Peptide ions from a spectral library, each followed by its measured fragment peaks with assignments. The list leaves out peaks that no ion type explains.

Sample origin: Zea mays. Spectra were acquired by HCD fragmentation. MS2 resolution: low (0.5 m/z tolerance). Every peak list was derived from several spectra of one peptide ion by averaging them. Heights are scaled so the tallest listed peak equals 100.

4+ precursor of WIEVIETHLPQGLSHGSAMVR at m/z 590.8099
{159.15, 39%} [Imm-W] {175.15, 20%} [y1]
{272.18, 51%} [a2] {379.43, 17%} [y7++]
{563.29, 18%} [y5] {620.50, 100%} [y6 or y12++]
{677.13, 26%} [y13++] {687.85, 17%} [y19+++]
{725.48, 16%} [y20+++] {745.73, 15%} [y14++]
{757.49, 19%} [y7] {795.91, 19%} [y15++]
{844.55, 19%} [y8] {860.69, 14%} [y16++]
{1239.71, 35%} [y12] {1240.68, 17%} [y12 isotope]
Confidence in the match: firm, 99%